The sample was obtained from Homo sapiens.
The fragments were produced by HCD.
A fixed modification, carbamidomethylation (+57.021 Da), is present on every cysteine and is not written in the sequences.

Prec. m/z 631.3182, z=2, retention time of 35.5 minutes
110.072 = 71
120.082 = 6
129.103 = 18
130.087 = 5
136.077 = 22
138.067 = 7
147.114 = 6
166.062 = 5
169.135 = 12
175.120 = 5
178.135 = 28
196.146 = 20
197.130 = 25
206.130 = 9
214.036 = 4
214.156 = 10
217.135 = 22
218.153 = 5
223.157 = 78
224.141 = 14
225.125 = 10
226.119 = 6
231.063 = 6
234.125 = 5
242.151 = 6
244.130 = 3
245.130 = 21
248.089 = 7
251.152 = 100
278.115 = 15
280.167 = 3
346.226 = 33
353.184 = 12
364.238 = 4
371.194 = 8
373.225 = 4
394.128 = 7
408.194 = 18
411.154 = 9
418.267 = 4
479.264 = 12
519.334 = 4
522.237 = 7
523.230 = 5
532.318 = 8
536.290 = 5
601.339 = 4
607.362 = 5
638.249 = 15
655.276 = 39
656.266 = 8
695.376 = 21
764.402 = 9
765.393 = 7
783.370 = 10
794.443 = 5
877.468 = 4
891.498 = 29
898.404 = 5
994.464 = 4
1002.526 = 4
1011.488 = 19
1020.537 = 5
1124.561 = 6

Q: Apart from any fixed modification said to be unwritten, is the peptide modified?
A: No, nothing to report.

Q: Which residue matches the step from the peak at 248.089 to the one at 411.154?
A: gap=163.065; residue=tyrosine (Y); residue mass=163.063

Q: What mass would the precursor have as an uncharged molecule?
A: From (m/z − 1.00728) × 2 we get 1260.622 Da.

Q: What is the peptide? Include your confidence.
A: HLLDKPFYND (confidence 0.99)

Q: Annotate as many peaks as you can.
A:
m/z 248.089: y2
m/z 411.154: y3
m/z 655.276: y5
m/z 783.370: y6
m/z 898.404: y7
m/z 1011.488: y8
m/z 1124.561: y9
m/z 251.152: b2
m/z 364.238: b3
m/z 479.264: b4
m/z 607.362: b5
m/z 231.063: y2-NH3
m/z 394.128: y3-NH3
m/z 638.249: y5-NH3
m/z 994.464: y8-NH3
m/z 346.226: b3-H2O
m/z 223.157: a2
m/z 217.135: int. PF-CO
m/z 244.130: int. DK
m/z 245.130: int. PF
m/z 278.115: int. YN
m/z 373.225: int. KPF
m/z 408.194: int. PFY
m/z 522.237: int. PFYN
m/z 536.290: int. KPFY
m/z 110.072: immonium H
m/z 120.082: immonium F
m/z 136.077: immonium Y